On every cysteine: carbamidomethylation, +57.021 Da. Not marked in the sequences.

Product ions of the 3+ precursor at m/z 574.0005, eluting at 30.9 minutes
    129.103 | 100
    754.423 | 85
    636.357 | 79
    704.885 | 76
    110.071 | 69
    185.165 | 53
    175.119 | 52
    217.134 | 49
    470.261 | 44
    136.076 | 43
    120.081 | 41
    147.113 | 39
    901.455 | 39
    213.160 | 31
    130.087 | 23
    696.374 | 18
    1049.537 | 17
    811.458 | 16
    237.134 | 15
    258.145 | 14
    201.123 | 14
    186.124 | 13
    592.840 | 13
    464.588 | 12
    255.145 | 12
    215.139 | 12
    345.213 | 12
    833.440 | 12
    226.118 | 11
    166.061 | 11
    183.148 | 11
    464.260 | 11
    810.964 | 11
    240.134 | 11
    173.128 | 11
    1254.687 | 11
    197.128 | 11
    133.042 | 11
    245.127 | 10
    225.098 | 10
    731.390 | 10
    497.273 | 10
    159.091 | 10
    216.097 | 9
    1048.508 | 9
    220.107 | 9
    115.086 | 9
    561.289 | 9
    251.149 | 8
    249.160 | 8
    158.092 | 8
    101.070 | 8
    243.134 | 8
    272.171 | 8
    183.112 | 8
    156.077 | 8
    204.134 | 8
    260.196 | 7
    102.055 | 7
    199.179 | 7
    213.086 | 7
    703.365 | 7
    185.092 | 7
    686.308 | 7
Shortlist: {"VLVHSQERELIQLR": "good"}
Chemical formula: C75H130N24O22
Intensity explained: 44%
Order not shown by the fragments: Q6-L13
Fragment assignments: 101.070 -> immonium Q | 102.055 -> immonium E | 110.071 -> immonium H | 158.092 -> y1-NH3 | 175.119 -> y1 | 185.165 -> a2 | 213.160 -> b2 | 470.261 -> y11+++ | 592.840 -> y9++ | 636.357 -> y10++ | 696.374 -> y11-NH3++ | 704.885 -> y11++ | 754.423 -> y12++ | 810.964 -> y13++ | 811.458 -> y13++ isotope | 1254.687 -> y10-NH3

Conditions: Sample conditions: run type: standard. Which fragmentation method? HCD. Origin: chemical peptide synthesis.